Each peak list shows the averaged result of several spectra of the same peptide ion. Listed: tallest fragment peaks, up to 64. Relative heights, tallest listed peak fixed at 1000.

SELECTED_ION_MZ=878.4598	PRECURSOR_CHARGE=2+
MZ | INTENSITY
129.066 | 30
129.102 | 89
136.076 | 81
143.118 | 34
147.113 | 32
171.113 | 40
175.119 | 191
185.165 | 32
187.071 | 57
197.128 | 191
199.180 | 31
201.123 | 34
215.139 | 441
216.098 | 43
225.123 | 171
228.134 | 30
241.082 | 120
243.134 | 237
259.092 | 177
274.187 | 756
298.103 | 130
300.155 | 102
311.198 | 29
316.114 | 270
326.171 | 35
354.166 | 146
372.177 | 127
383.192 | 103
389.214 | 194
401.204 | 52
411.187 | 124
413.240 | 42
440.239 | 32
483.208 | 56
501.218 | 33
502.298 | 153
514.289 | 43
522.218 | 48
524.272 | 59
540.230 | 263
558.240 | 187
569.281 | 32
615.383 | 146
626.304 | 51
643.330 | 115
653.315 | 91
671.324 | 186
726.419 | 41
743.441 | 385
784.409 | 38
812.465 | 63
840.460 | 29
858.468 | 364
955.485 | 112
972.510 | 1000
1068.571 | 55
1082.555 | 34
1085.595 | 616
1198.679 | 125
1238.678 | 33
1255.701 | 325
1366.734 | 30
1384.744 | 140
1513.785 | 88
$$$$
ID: EIEEGLINN[Deamidated]QILDVR
Reliability: 0.99
Monoisotopic mass: 1754.9050 Da; Explained intensity: 86%; From protein: DNA-directed RNA polymerase subunit omega (rpoZ, P0A800); Position in protein: 53-67; Species: Escherichia coli; Order taken from the database: E1-I2
Labelled peaks: 143.118: int. GL-CO, 171.113: int. GL, 175.119: y1, 187.071: int. EG, 215.139: a2, 225.123: b2-H2O, 228.134: int. IN, 241.082: int. EE-H2O, 243.134: b2, 259.092: int. EE, 274.187: y2, 298.103: int. EEG-H2O, 300.155: int. EGL, 316.114: int. EEG, 354.166: b3-H2O, 372.177: b3, 389.214: y3, 413.240: int. EGLI, 483.208: b4-H2O, 501.218: b4, 502.298: y4, 540.230: b5-H2O, 558.240: b5, 615.383: y5, 643.330: a6, 653.315: b6-H2O, 671.324: b6, 726.419: y6-NH3, 743.441: y6, 784.409: b7, 840.460: y7-H2O, 858.468: y7, 955.485: y8-NH3, 972.510: y8, 1068.571: y9-NH3, 1085.595: y9, 1198.679: y10, 1238.678: y11-NH3, 1255.701: y11, 1366.734: y12-H2O, 1384.744: y12, 1513.785: y13

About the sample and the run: Taxonomy: Escherichia coli. Precursors were fragmented using HCD.